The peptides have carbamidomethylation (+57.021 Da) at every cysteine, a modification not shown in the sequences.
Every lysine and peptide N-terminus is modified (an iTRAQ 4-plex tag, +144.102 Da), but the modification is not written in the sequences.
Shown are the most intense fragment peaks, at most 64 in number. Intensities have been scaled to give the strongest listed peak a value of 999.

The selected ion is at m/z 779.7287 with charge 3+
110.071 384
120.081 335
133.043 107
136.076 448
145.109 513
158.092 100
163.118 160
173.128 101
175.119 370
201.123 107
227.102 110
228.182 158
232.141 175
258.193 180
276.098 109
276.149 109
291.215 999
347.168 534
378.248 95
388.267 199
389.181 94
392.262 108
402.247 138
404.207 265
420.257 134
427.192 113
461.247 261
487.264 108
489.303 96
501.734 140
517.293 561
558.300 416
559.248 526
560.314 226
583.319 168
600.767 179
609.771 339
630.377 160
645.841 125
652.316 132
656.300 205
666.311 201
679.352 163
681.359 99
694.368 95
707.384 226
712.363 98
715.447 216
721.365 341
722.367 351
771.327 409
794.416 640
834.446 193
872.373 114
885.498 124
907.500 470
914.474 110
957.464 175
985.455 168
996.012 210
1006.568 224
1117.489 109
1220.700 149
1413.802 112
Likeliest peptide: SDPGRETDDTLVLSFVGQTR - high
Modified residues: only the fixed ones; Formula: C96[13C]3H161N28[15N]O36; Monoisotopic mass: 2336.1730 Da; Bonds covered: 12 of 19; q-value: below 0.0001; Protein: DNA damage-binding protein 1 (Ddb1, Q3U1J4); Location: 415-434; Observed mass: 2336.164 Da; Residues whose order the peaks leave open: P3-D8, G17-T19
Ions assigned:
110.071 384 unknown
120.081 335 F immonium
133.043 107 unknown
136.076 448 unknown
145.109 513 intact tag
158.092 100 y(1)-17
163.118 160 unknown
173.128 101 unknown
175.119 370 y(1)
201.123 107 unknown
227.102 110 unknown
228.182 158 unknown
232.141 175 b(1)
258.193 180 unknown
276.098 109 unknown
276.149 109 unknown
291.215 999 unknown
347.168 534 b(2)
378.248 95 unknown
388.267 199 unknown
389.181 94 unknown
392.262 108 unknown
402.247 138 unknown
404.207 265 unknown
420.257 134 unknown
427.192 113 unknown
461.247 261 y(4)
487.264 108 unknown
489.303 96 unknown
501.734 140 b(8)^2+
517.293 561 unknown
558.300 416 unknown
559.248 526 b(9)^2+
560.314 226 y(5)
583.319 168 unknown
600.767 179 b(10)-18^2+
609.771 339 b(10)^2+
630.377 160 unknown
645.841 125 unknown
652.316 132 unknown
656.300 205 PGRETD internal
666.311 201 b(11)^2+
679.352 163 unknown
681.359 99 unknown
694.368 95 unknown
707.384 226 y(6)
712.363 98 unknown
715.447 216 unknown
721.365 341 unknown
722.367 351 unknown
771.327 409 unknown
794.416 640 y(7)
834.446 193 unknown
872.373 114 unknown
885.498 124 unknown
907.500 470 y(8)
914.474 110 unknown
957.464 175 unknown
985.455 168 unknown
996.012 210 y(18)^2+
1006.568 224 y(9)
1117.489 109 b(9)
1220.700 149 y(11)
1413.802 112 unknown

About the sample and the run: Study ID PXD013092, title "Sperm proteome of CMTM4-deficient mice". Biological source: Mus musculus. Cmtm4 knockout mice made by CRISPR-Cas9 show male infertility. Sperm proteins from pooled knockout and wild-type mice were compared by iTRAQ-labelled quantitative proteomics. Sample conditions: material: sperm; itraq mix: Cmtm4 knockout and wild type. Peptides were produced with trypsin as the protease. Instrument = Q Exactive.